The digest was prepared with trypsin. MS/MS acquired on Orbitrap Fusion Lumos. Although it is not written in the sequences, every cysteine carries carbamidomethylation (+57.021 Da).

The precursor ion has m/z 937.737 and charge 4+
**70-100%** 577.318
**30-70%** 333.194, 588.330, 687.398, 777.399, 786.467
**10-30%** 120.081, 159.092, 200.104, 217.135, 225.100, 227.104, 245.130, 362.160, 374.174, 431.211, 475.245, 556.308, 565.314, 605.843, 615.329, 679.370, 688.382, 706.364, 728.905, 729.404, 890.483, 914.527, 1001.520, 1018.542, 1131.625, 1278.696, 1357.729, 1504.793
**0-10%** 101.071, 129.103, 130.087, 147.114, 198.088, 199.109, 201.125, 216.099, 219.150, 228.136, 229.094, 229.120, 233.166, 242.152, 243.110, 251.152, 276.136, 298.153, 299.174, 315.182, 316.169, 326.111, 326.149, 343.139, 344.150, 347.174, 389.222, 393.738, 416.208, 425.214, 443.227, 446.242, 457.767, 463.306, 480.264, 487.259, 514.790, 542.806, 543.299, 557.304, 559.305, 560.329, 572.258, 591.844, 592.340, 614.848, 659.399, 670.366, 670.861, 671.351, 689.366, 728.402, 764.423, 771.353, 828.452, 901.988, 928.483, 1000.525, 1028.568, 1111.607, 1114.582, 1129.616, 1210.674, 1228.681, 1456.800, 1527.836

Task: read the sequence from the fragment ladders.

Precursor m/z 937.737 at 4+ works out to 3746.919 Da neutral mass.

y ions in order from the C-terminus, measured from water plus a proton (19.018):
y1 147.114: +128.096 = K
y2 333.194: +186.080 = W
y3 480.264: +147.070 = F
y4 577.318: +97.054 = P
y5 706.364: +129.046 = E
y6 777.399: +71.035 = A
y7 890.483: +113.084 = L/I
y8 1018.542: +128.059 = Q
y9 1131.625: +113.083 = L/I
y10 1278.696: +147.071 = F
y12 1504.793: +226.097 = a gap consistent with E + P
Mass difference, last y ion to MH+: 2243.13 = a gap, left open

The b-ion series, read from the N-terminus, with a start of 1.007 (one proton):
b2 225.100: +224.093 = a gap consistent with H + S
b3 362.160: +137.060 = H
b4 475.245: +113.085 = L/I
b5 588.330: +113.085 = L/I
b6 687.398: +99.068 = V
b7 786.467: +99.069 = V
b8 914.527: +128.060 = Q
b9 1028.568: +114.041 = N
b10 1129.616: +101.048 = T
b11 1228.681: +99.065 = V
b12 1357.729: +129.048 = E
b13 1456.800: +99.071 = V
b14 1527.836: +71.036 = A

Between the cleavages of b 1527.836 and y 1504.793, by the precursor mass: 716.30 = a gap, left open

Together the steps give <224.093>HLLVVQNTVEVA<716.30><226.097>FLQLAEPFWK, with each open stretch written as its mass. Mass does not tell L from I, so L stands for either.

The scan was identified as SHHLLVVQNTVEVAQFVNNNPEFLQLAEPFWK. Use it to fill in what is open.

The gap of 224.093 is SH, calculated 224.091.
The gap of 716.30 is QFVNNN, calculated 716.324.
The gap of 226.097 is PE, calculated 226.095.
Whole peptide: calculated 3746.921 Da, measured 3746.919.

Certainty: firm
Fragment assignments: 101.071: immonium Q, 120.081: immonium F, 129.103: y1-H2O, 130.087: y1-NH3, 147.114: y1, 159.092: immonium W, 198.088: NT-H2O internal, 199.109: PE-CO internal, 200.104: AQ internal, 201.125: TV internal, 216.099: NT internal, 217.135: PF-CO internal, 225.100: b2, 227.104: PE internal, 228.136: VQ internal, 229.094: NN internal, 229.120: b4-H2O 2+, 242.152: LQ internal, 243.110: QN internal, 245.130: PF internal, 251.152: HL internal, 276.136: QF internal, 299.174: VAQ internal, 315.182: y2-H2O, 316.169: y2-NH3, 326.149: NNP internal, 333.194: y2, 343.139: NNN internal, 344.150: b3-H2O, 347.174: AQF internal, 362.160: b3, 374.174: PEF internal, 389.222: FLQ internal, 393.738: b7 2+, 431.211: PFW internal, 443.227: VQNT internal, 446.242: VAQF internal, 457.767: b8 2+, 463.306: HLLV internal, 475.245: b4, 480.264: y3, 487.259: PEFL internal, 514.790: b9 2+, 556.308: b10-H2O 2+, 559.305: y4-H2O, 565.314: b10 2+, 577.318: y4, 588.330: b5, 605.843: b11-H2O 2+, 614.848: b11 2+, 659.399: a6, 670.366: b12-H2O 2+, 670.861: b12-NH3 2+, 679.370: b12 2+, 687.398: b6, 706.364: y5, 728.402: PEFLQL internal, 728.905: b13 2+, 729.404: b13 2+ 13C, 764.423: b14 2+, 777.399: y6, 786.467: b7, 828.452: b15 2+, 890.483: y7, 901.988: b16 2+, 914.527: b8, 1000.525: y8-H2O, 1001.520: y8-NH3, 1018.542: y8, 1028.568: b9, 1111.607: b10-H2O, 1129.616: b10, 1131.625: y9, 1210.674: b11-H2O, 1228.681: b11, 1278.696: y10, 1357.729: b12, 1456.800: b13, 1504.793: y12, 1527.836: b14